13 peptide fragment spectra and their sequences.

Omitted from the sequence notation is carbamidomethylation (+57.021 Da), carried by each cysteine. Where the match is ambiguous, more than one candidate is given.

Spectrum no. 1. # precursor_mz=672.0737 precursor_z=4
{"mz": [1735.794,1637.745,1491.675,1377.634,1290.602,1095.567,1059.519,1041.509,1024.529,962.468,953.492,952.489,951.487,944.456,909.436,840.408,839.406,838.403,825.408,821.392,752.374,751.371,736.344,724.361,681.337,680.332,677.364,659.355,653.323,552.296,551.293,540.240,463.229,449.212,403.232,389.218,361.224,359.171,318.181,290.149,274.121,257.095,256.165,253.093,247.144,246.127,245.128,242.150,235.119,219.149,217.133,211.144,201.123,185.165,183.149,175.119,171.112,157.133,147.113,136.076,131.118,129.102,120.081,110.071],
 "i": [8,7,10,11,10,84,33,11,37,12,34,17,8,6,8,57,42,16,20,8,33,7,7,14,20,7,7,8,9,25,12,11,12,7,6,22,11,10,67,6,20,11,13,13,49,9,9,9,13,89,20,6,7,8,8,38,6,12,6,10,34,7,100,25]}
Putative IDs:
- LCPIHDLTPFNSSGSPHTALSYDR	99%
Modified residues: only the fixed ones
Precursor neutral mass: 2684.266 Da
Peak annotations: 175.12 -> y1; 290.15 -> y2; 540.24 -> y4; 653.32 -> y5; 724.36 -> y6; 825.41 -> y7; 962.47 -> y8; 1059.52 -> y9; 1290.60 -> y12; 1377.63 -> y13; 1491.68 -> y14; 1735.79 -> y16; 274.12 -> b2; 736.34 -> b6; 944.46 -> y8-H2O; 1041.51 -> y9-H2O; 246.13 -> a2; 359.17 -> PFN internal; 463.23 -> PIHD internal; 677.36 -> PIHDLT internal; 110.07 -> H immonium; 120.08 -> F immonium; 136.08 -> Y immonium

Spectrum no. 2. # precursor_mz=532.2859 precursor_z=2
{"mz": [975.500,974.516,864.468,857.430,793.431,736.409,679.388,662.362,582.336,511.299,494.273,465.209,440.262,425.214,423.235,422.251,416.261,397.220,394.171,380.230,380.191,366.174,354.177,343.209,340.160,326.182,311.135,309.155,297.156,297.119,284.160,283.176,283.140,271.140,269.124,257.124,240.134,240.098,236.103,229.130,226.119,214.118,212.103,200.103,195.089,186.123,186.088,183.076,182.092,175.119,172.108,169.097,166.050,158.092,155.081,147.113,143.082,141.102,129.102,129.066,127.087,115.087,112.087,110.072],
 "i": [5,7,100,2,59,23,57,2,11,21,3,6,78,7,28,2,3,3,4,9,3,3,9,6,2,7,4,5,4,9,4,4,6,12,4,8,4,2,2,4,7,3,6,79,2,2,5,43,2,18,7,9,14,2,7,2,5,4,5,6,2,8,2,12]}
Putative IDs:
- AQAGGPAAPPAR	99%
Modified residues: none
Precursor neutral mass: 1062.557 Da
Peak annotations: 175.12 -> y1; 343.21 -> y3; 440.26 -> y4; 511.30 -> y5; 582.34 -> y6; 679.39 -> y7; 736.41 -> y8; 793.43 -> y9; 397.22 -> y9++; 864.47 -> y10; 200.10 -> b2; 271.14 -> b3; 158.09 -> y1-NH3; 229.13 -> y2-NH3; 326.18 -> y3-NH3; 422.25 -> y4-H2O; 423.24 -> y4-NH3; 494.27 -> y5-NH3; 662.36 -> y7-NH3; 975.50 -> y11-NH3; 182.09 -> b2-H2O; 183.08 -> b2-NH3; 311.14 -> b4-NH3; 465.21 -> b6-NH3; 172.11 -> a2; 115.09 -> AA-CO internal; 127.09 -> GP-CO internal; 129.07 -> AG internal; 141.10 -> PA-CO internal; 143.08 -> AA internal; 155.08 -> GP internal; 169.10 -> PA internal; 186.09 -> AGG internal; 212.10 -> GGP internal; 226.12 -> GPA internal; 240.13 -> PAA internal; 257.12 -> QAG internal; 283.14 -> AGGP internal; 297.16 -> GPAA internal; 112.09 -> R-NH3 immonium

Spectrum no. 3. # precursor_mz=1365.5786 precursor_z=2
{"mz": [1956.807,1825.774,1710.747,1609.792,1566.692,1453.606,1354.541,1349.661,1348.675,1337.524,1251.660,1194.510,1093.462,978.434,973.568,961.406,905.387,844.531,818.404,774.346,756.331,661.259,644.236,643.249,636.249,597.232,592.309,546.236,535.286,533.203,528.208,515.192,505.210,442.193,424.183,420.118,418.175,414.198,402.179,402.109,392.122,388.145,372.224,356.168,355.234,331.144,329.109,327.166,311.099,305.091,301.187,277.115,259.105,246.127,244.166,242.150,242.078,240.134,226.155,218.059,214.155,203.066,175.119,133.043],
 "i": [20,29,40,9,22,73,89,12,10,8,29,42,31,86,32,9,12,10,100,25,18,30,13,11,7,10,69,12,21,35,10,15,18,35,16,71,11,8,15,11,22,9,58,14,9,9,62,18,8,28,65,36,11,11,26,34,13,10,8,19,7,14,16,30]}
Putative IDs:
- DSGCIQLMDGSIVCTDCPEGYAGPK	99%
Modified residues: only the fixed ones
Precursor neutral mass: 2729.143 Da
Peak annotations: 244.17 -> y2; 301.19 -> y3; 372.22 -> y4; 535.29 -> y5; 592.31 -> y6; 818.40 -> y8; 978.43 -> y9; 1093.46 -> y10; 1194.51 -> y11; 1354.54 -> y12; 1453.61 -> y13; 1566.69 -> y14; 1710.75 -> y16; 1825.77 -> y17; 1956.81 -> y18; 203.07 -> b2; 420.12 -> b4; 533.20 -> b5; 661.26 -> b6; 774.35 -> b7; 905.39 -> b8; 226.16 -> y2-H2O; 961.41 -> y9-NH3; 1337.52 -> y12-NH3; 242.08 -> b3-H2O; 402.11 -> b4-H2O; 515.19 -> b5-H2O; 643.25 -> b6-H2O; 644.24 -> b6-NH3; 756.33 -> b7-H2O; 392.12 -> a4; 505.21 -> a5; 214.16 -> IQ-CO internal; 218.06 -> GC internal; 242.15 -> IQ internal; 305.09 -> SGC internal; 331.14 -> GCI internal; 355.23 -> IQL internal; 402.18 -> CIQ internal; 418.18 -> SGCI internal; 133.04 -> C(cam) immonium

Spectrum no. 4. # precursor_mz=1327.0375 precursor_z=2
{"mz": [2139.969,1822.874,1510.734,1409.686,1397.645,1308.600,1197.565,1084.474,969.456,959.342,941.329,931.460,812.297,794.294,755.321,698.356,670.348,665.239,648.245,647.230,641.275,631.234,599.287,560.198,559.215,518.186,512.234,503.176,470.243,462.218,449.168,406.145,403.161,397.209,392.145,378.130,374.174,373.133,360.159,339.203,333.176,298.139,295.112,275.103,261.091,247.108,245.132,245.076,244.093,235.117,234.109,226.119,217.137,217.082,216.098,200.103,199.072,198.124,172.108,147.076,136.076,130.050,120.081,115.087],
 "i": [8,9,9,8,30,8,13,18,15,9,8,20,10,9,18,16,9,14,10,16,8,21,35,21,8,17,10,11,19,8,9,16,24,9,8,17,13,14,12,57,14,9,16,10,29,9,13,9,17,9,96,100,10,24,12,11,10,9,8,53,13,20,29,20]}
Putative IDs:
- EYQDEFM(+15.99)FNDGSGDAPQLMEVSQ	90%
Modified residues: oxidation on M7
Precursor neutral mass: 2652.060 Da
Peak annotations: 147.08 -> y1; 234.11 -> y2; 333.18 -> y3; 462.22 -> y4; 931.46 -> y8; 665.24 -> b5; 812.30 -> b6; 959.34 -> b7; 130.05 -> y1-NH3; 216.10 -> y2-H2O; 217.08 -> y2-NH3; 275.10 -> b2-H2O; 403.16 -> b3-H2O; 518.19 -> b4-H2O; 647.23 -> b5-H2O; 794.29 -> b6-H2O; 941.33 -> b7-H2O; 244.09 -> GDA internal; 339.20 -> PQL internal; 360.16 -> MEV internal; 373.13 -> QDE internal; 374.17 -> LME internal; 392.15 -> DEF internal; 470.24 -> PQLM internal; 599.29 -> PQLME internal; 698.36 -> PQLMEV internal; 120.08 -> F immonium; 136.08 -> Y immonium

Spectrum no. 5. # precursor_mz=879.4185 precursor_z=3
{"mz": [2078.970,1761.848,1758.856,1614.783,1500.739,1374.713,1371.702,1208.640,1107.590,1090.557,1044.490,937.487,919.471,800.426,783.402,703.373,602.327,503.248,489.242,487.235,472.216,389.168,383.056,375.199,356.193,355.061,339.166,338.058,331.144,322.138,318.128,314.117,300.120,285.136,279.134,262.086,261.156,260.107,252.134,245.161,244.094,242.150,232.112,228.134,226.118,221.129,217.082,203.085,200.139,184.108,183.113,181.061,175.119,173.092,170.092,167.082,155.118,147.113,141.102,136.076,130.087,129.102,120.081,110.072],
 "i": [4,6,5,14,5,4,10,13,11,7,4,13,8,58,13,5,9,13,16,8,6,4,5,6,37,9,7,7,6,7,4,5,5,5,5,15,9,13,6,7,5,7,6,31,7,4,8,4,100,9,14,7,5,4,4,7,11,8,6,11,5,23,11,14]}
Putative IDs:
- NIQMATDTFNEYTGLHPTINNNK	99%
Modified residues: none
Precursor neutral mass: 2635.234 Da
Peak annotations: 147.11 -> y1; 261.16 -> y2; 375.20 -> y3; 489.24 -> y4; 602.33 -> y5; 703.37 -> y6; 800.43 -> y7; 937.49 -> y8; 1107.59 -> y10; 1208.64 -> y11; 1371.70 -> y12; 1500.74 -> y13; 1614.78 -> y14; 1761.85 -> y15; 2078.97 -> y18; 228.13 -> b2; 356.19 -> b3; 487.24 -> b4; 129.10 -> y1-H2O; 130.09 -> y1-NH3; 472.22 -> y4-NH3; 783.40 -> y7-NH3; 919.47 -> y8-H2O; 1090.56 -> y10-NH3; 339.17 -> b3-NH3; 200.14 -> a2; 173.09 -> AT internal; 203.09 -> MA internal; 217.08 -> TD internal; 232.11 -> QM-CO internal; 242.15 -> IQ internal; 244.09 -> NE internal; 260.11 -> QM internal; 300.12 -> TDT-H2O internal; 318.13 -> TDT internal; 322.14 -> YTG internal; 331.14 -> QMA internal; 389.17 -> ATDT internal; 110.07 -> H immonium; 120.08 -> F immonium; 136.08 -> Y immonium

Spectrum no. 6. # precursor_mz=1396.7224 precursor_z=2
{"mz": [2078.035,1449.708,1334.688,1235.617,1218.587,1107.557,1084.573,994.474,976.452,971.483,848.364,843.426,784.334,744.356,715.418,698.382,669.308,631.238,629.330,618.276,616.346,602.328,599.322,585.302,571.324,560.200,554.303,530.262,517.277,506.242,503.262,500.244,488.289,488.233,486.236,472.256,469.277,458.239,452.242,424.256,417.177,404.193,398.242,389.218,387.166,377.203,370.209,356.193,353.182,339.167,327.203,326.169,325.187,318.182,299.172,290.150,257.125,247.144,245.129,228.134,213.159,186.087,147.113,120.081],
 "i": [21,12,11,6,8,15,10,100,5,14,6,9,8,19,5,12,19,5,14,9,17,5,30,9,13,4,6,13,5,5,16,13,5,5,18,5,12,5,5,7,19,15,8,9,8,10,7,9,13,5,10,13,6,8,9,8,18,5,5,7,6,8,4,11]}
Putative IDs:
- VLNAAFVPFGDLVDVQIPLDYETEK	99%
Modified residues: none
Precursor neutral mass: 2791.430 Da
Peak annotations: 147.11 -> y1; 377.20 -> y3; 506.24 -> y4; 669.31 -> y5; 784.33 -> y6; 994.47 -> y8; 1107.56 -> y9; 1235.62 -> y10; 1334.69 -> y11; 1449.71 -> y12; 2078.04 -> y18; 213.16 -> b2; 327.20 -> b3; 398.24 -> b4; 469.28 -> b5; 616.35 -> b6; 715.42 -> b7; 488.23 -> y4-H2O; 976.45 -> y8-H2O; 1218.59 -> y10-NH3; 599.32 -> b6-NH3; 698.38 -> b7-NH3; 186.09 -> NA internal; 228.13 -> LN internal; 245.13 -> PF internal; 247.14 -> FV internal; 257.13 -> NAA internal; 290.15 -> AAF internal; 299.17 -> LNA internal; 318.18 -> AFV internal; 326.17 -> PLD internal; 370.21 -> LNAA internal; 389.22 -> AAFV internal; 404.19 -> NAAF internal; 417.18 -> PFGD internal; 530.26 -> PFGDL internal; 618.28 -> PLDYE internal; 629.33 -> PFGDLV internal; 120.08 -> F immonium

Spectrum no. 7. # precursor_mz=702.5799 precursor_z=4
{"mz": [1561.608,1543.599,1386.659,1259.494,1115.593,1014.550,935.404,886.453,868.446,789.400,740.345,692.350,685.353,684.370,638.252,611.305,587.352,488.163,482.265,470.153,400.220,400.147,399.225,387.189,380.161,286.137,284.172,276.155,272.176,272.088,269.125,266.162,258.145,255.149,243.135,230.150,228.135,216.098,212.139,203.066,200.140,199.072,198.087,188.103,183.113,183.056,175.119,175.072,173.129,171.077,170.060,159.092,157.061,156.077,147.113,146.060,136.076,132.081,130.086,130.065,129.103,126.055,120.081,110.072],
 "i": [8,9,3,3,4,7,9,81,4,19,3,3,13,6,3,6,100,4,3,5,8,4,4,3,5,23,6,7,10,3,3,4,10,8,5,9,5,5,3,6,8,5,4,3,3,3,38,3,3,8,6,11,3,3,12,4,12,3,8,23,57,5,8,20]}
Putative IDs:
- QSSDSAFSNHTDTSNLTKPPSSIEEK	90%
Modified residues: none
Precursor neutral mass: 2806.290 Da
Peak annotations: 147.11 -> y1; 276.16 -> y2; 692.35 -> y6; 789.40 -> y7; 886.45 -> y8; 1014.55 -> y9; 1115.59 -> y10; 216.10 -> b2; 129.10 -> y1-H2O; 130.09 -> y1-NH3; 258.15 -> y2-H2O; 387.19 -> y3-H2O; 868.45 -> y8-H2O; 198.09 -> b2-H2O; 199.07 -> b2-NH3; 400.15 -> b4-H2O; 488.16 -> b5-NH3; 1259.49 -> b12-H2O; 1561.61 -> b15-H2O; 188.10 -> a2; 611.31 -> PPSSIE internal; 110.07 -> H immonium; 120.08 -> F immonium

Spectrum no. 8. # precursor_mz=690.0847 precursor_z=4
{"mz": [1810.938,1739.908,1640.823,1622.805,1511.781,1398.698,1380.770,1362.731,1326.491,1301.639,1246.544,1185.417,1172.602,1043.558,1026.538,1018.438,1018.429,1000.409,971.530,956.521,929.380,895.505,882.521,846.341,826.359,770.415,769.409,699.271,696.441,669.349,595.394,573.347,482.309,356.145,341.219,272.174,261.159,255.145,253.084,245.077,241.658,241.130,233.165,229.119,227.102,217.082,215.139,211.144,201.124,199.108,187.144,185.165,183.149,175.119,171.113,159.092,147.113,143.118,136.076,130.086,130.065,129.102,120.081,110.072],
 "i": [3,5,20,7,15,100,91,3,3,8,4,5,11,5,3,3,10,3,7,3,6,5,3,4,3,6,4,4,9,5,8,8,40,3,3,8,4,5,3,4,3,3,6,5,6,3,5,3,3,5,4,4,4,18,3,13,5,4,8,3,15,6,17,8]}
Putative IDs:
- DGEM(+15.99)HLFTAVELPEEQQVDEIRR	98%
Modified residues: oxidation on M4
Precursor neutral mass: 2756.310 Da
Peak annotations: 175.12 -> y1; 573.35 -> y4; 1043.56 -> y8; 1172.60 -> y9; 1301.64 -> y10; 1398.70 -> y11; 1511.78 -> y12; 1640.82 -> y13; 1739.91 -> y14; 1810.94 -> y15; 699.27 -> b6; 846.34 -> b7; 1018.43 -> b9; 1246.54 -> b11; 1026.54 -> y8-NH3; 1622.81 -> y13-H2O; 929.38 -> b8-H2O; 1000.41 -> b9-H2O; 143.12 -> AV-CO internal; 171.11 -> AV internal; 183.15 -> LP-CO internal; 199.11 -> PE-CO internal; 201.12 -> VE-CO internal; 211.14 -> LP internal; 217.08 -> DE-CO internal; 227.10 -> PE internal; 229.12 -> VE internal; 233.17 -> LF-CO internal; 245.08 -> DE internal; 261.16 -> LF internal; 356.15 -> PEE internal; 110.07 -> H immonium; 120.08 -> F immonium

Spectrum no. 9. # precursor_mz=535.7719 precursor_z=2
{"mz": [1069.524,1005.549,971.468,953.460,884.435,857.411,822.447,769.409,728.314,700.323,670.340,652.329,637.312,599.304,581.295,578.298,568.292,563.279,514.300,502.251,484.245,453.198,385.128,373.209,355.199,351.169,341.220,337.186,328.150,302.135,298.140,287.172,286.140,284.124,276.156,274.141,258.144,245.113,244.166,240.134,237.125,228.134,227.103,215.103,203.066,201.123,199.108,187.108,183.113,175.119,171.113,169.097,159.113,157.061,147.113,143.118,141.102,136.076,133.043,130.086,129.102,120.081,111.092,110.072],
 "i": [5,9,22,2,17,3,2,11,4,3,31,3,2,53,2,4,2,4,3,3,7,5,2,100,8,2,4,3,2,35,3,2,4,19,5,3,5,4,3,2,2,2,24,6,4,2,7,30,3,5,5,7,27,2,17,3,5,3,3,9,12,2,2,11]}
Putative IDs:
- VSDVAPEPEK	99%
Modified residues: none
Precursor neutral mass: 1069.529 Da
Peak annotations: 147.11 -> y1; 276.16 -> y2; 373.21 -> y3; 502.25 -> y4; 599.30 -> y5; 670.34 -> y6; 769.41 -> y7; 884.44 -> y8; 971.47 -> y9; 187.11 -> b2; 302.14 -> b3; 129.10 -> y1-H2O; 130.09 -> y1-NH3; 258.14 -> y2-H2O; 355.20 -> y3-H2O; 484.25 -> y4-H2O; 581.30 -> y5-H2O; 652.33 -> y6-H2O; 953.46 -> y9-H2O; 169.10 -> b2-H2O; 284.12 -> b3-H2O; 159.11 -> a2; 274.14 -> a3; 143.12 -> VA-CO internal; 171.11 -> VA internal; 199.11 -> PE-CO internal; 203.07 -> SD internal; 215.10 -> DV internal; 227.10 -> PE internal; 286.14 -> DVA internal; 298.14 -> APE internal; 453.20 -> PEPE internal

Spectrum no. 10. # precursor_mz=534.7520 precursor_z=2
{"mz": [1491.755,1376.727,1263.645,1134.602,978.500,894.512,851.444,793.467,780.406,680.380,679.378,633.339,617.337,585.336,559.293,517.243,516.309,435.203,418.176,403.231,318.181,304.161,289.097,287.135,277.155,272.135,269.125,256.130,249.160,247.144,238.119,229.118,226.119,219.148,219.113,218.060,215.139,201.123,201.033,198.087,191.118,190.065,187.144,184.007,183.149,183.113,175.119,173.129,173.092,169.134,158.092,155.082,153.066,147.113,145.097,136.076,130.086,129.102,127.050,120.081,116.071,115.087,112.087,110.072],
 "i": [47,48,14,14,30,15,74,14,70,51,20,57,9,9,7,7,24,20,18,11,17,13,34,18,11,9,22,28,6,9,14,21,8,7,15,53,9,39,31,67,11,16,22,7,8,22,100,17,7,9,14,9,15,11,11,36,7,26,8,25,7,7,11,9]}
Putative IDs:
- GCAFVVMER	99%
Modified residues: only the fixed ones
Precursor neutral mass: 1067.489 Da
Peak annotations: 175.12 -> y1; 304.16 -> y2; 435.20 -> y3; 633.34 -> y5; 780.41 -> y6; 851.44 -> y7; 218.06 -> b2; 289.10 -> b3; 158.09 -> y1-NH3; 287.14 -> y2-NH3; 418.18 -> y3-NH3; 517.24 -> y4-NH3; 190.07 -> a2; 318.18 -> AFV internal; 112.09 -> R-NH3 immonium; 120.08 -> F immonium

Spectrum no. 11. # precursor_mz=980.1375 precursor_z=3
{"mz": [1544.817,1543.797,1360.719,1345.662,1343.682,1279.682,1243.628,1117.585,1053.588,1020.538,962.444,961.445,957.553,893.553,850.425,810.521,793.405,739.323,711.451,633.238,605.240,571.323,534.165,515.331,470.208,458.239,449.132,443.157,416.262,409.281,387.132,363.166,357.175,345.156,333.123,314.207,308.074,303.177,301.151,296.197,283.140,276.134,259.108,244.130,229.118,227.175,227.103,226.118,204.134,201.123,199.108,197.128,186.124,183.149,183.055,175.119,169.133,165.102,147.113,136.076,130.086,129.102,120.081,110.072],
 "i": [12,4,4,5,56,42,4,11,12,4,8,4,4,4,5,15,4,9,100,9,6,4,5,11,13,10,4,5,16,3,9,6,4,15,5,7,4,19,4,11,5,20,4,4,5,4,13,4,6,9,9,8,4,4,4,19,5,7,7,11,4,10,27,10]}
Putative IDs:
- FQSILIDEGM(+15.99)QSTEPECM(+15.99)VPVVLGAR	90%
Modified residues: oxidation on M10 and oxidation on M18
Precursor neutral mass: 2937.391 Da
Peak annotations: 175.12 -> y1; 303.18 -> y3; 416.26 -> y4; 515.33 -> y5; 711.45 -> y7; 810.52 -> y8; 957.55 -> y9; 1117.59 -> y10; 1343.68 -> y12; 276.13 -> b2; 363.17 -> b3; 893.55 -> y9-CH4SO; 1053.59 -> y10-CH4SO; 1279.68 -> y12-CH4SO; 259.11 -> b2-NH3; 345.16 -> b3-H2O; 458.24 -> b4-H2O; 571.32 -> b5-H2O; 169.13 -> VP-CO internal; 197.13 -> VP internal; 199.11 -> EP-CO internal; 201.12 -> SI internal; 227.10 -> EP internal; 227.18 -> IL internal; 229.12 -> ID internal; 296.20 -> VPV internal; 308.07 -> CM(+15.99) internal; 314.21 -> SIL internal; 333.12 -> GM(+15.99)Q internal; 387.13 -> PEC internal; 409.28 -> PVVL internal; 449.13 -> DEGM(+15.99) internal; 534.17 -> PECM(+15.99) internal; 633.24 -> PECM(+15.99)V internal; 120.08 -> F immonium

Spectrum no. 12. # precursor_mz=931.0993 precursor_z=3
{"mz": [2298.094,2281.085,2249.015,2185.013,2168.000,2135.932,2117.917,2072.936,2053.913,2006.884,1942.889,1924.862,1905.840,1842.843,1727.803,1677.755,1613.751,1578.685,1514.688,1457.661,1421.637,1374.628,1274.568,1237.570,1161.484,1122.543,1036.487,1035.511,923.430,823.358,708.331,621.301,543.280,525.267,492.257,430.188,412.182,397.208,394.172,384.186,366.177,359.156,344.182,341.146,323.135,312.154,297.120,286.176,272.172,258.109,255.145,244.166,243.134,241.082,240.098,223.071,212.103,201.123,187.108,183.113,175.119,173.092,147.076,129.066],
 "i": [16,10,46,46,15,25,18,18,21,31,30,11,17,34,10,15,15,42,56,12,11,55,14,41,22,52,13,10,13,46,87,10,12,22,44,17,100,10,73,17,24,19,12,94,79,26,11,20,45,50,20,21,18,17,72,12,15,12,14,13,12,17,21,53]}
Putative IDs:
- EQTAILETNNVGM(+15.99)HDSLVDSEGYPR	99%
Modified residues: oxidation on M13
Precursor neutral mass: 2790.276 Da
Peak annotations: 175.12 -> y1; 272.17 -> y2; 492.26 -> y4; 621.30 -> y5; 708.33 -> y6; 823.36 -> y7; 412.18 -> y7++; 1035.51 -> y9; 1122.54 -> y10; 1237.57 -> y11; 1374.63 -> y12; 1578.69 -> y14; 1677.76 -> y15; 1905.84 -> y17; 2006.88 -> y18; 2135.93 -> y19; 2249.02 -> y20; 258.11 -> b2; 359.16 -> b3; 543.28 -> b5; 255.15 -> y2-NH3; 1457.66 -> y13-CH4SO; 1514.69 -> y14-CH4SO; 1613.75 -> y15-CH4SO; 1727.80 -> y16-CH4SO; 1942.89 -> y18-CH4SO; 2117.92 -> y19-H2O; 2185.01 -> y20-CH4SO; 2298.09 -> y21-CH4SO; 240.10 -> b2-H2O; 241.08 -> b2-NH3; 341.15 -> b3-H2O; 525.27 -> b5-H2O; 173.09 -> TA internal; 183.11 -> SL-H2O internal; 201.12 -> SL internal; 243.13 -> LE internal; 286.18 -> TAI internal; 344.18 -> LET internal

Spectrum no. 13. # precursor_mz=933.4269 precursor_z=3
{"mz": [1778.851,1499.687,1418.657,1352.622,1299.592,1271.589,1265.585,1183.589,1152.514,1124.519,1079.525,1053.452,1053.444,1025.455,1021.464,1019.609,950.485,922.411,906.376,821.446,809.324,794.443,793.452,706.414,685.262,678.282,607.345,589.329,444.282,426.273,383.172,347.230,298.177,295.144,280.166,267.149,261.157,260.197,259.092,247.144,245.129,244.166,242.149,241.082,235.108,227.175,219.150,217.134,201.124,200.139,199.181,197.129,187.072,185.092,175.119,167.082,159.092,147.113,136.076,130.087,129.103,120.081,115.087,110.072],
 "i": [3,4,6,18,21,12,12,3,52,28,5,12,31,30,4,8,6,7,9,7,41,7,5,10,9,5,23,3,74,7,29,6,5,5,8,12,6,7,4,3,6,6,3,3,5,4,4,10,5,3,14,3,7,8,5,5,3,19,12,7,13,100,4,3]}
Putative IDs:
- MGGYREDPFVFFSGEEEDVYPSIK	99%
Modified residues: none
Precursor neutral mass: 2797.259 Da
Peak annotations: 147.11 -> y1; 260.20 -> y2; 347.23 -> y3; 444.28 -> y4; 607.35 -> y5; 706.41 -> y6; 821.45 -> y7; 950.49 -> y8; 1079.53 -> y9; 1265.59 -> y11; 1352.62 -> y12; 1499.69 -> y13; 809.32 -> b7; 906.38 -> b8; 1053.44 -> b9; 1152.51 -> b10; 1299.59 -> b11; 129.10 -> y1-H2O; 130.09 -> y1-NH3; 426.27 -> y4-H2O; 589.33 -> y5-H2O; 1025.46 -> a9; 1124.52 -> a10; 1271.59 -> a11; 167.08 -> PS-H2O internal; 185.09 -> PS internal; 187.07 -> GE internal; 201.12 -> SI internal; 217.13 -> PF-CO internal; 219.15 -> FV-CO internal; 235.11 -> FS internal; 241.08 -> EE-H2O internal; 245.13 -> PF internal; 247.14 -> FV internal; 259.09 -> EE internal; 267.15 -> FF-CO internal; 280.17 -> PSI-H2O internal; 295.14 -> FF internal; 298.18 -> PSI internal; 120.08 -> F immonium; 136.08 -> Y immonium

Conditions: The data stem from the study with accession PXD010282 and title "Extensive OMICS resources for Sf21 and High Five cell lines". The study covers Spodoptera frugiperda and Trichoplusia ni. Proteolysis was carried out with trypsin. These are deconvoluted peaks, so an ion of higher charge, the precursor included, can appear at its 1+ m/z.